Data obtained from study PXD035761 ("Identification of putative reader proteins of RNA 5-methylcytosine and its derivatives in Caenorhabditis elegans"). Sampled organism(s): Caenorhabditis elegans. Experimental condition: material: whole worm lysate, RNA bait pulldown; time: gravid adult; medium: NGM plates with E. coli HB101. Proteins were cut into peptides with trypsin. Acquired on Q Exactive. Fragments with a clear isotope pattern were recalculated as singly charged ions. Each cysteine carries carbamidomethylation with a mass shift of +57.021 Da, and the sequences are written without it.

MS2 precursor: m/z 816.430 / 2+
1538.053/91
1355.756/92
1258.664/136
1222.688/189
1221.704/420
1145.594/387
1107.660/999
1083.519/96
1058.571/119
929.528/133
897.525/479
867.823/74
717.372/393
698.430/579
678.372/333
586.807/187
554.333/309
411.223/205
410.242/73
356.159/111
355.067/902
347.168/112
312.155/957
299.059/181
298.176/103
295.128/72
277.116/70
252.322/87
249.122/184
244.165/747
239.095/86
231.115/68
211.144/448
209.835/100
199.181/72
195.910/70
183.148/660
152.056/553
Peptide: EFPLSELVSATDVPK
Confidence: 90%
Alternatives: none
Mods: none; Elemental formula: C74H118N16O25; Bond coverage: 6 of 14; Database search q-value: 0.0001; Protein match: Dynein heavy chain, cytoplasmic (dhc-1, Q19020); Protein's organism: Caenorhabditis elegans; Measured neutral mass: 1630.845 Da; Order not shown by the fragments: E1-F2, P3-L4, L7-V8, S9-V13, P14-K15
Fragment ions:
y2	244.165
a2	249.122
b2	277.116
int. PLS	298.176
int. DVP	312.155
b3-H2O	356.159
y13++	678.372
y7	717.372
y9	929.528
y10	1058.571
y11	1145.594
y13	1355.756